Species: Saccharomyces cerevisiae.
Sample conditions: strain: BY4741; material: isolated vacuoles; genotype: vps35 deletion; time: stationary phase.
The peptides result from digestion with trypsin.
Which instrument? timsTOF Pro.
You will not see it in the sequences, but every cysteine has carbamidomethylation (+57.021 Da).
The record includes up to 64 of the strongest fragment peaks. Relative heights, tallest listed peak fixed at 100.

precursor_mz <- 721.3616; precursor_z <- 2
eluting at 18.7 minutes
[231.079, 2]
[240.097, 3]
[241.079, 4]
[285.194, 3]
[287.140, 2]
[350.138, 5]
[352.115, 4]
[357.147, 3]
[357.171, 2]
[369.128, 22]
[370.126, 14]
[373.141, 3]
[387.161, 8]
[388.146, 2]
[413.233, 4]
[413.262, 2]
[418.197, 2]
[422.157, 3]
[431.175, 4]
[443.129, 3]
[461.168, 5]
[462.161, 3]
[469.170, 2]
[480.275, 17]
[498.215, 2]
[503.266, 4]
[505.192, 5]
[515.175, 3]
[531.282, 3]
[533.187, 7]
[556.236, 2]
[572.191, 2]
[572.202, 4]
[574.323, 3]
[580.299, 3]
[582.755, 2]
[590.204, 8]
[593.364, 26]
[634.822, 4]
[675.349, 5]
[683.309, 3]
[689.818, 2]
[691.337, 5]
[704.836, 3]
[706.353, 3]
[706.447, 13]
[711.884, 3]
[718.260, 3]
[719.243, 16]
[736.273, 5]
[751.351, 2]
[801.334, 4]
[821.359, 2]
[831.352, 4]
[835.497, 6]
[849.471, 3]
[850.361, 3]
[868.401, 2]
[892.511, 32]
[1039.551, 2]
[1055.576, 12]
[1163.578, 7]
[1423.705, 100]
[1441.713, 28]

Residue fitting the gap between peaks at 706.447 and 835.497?
For a gap of 129.050, the match is glutamate (E), with residue mass 129.043.

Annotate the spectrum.
b2-18 at 240.10, b2-17 at 241.08, b3-17 at 370.13, internal EEY at 422.16, y4 at 480.28, b4-17 at 533.19, b5-17 at 590.20, y5 at 593.36, y6 at 706.45, b6-18 at 718.26, b6-17 at 719.24, b6 at 736.27, b7-18 at 831.35, y7 at 835.50, y8 at 892.51, y9 at 1055.58, prec at 1441.71

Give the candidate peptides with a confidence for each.
QEEYGELIYGLK
How sure: firm, 99%
Other candidates: nothing close

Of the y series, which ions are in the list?
y4, y5, y6, y7, y8 and y9.